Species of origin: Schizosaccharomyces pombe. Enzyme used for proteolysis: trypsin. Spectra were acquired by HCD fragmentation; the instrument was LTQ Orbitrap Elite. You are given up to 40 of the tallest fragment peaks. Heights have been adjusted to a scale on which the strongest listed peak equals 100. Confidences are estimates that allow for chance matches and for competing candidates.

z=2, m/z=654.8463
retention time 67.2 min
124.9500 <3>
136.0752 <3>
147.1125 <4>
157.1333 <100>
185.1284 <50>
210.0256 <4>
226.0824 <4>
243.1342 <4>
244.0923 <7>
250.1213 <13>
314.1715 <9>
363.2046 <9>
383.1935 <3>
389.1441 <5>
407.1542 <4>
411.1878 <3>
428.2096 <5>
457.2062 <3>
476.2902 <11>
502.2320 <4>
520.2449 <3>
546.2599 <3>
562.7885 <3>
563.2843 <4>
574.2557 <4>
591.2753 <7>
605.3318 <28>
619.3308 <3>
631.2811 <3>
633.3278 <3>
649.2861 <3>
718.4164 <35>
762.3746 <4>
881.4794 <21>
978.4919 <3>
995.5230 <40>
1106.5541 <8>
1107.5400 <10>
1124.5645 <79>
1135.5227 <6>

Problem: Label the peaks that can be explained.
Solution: 147.1125: y1 +K, 250.1213: y2 +C, 363.2046: y3 +L, 476.2902: y4 +I, 605.3318: y5 +E, 718.4164: y6 +I, 881.4794: y7 +Y, 995.5230: y8 +N, 1124.5645: y9 +E, 562.7885: y9(2+), 619.3308: y10(2+) +I, 185.1284: b2 +AI, 314.1715: b3 +E, 428.2096: b4 +N, 591.2753: b5 +Y, 978.4919: y8-17, 1106.5541: y9-18, 1107.5400: y9-17, 411.1878: b4-17, 574.2557: b5-17, 157.1333: a2, 563.2843: a5, 226.0824: EN-18 internal, 243.1342: IE internal, 244.0923: EN internal, 389.1441: ENY-18 internal, 407.1542: ENY internal, 136.0752: Imm-Y

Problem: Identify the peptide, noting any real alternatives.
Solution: AIENYIEILCK (secure, 99%)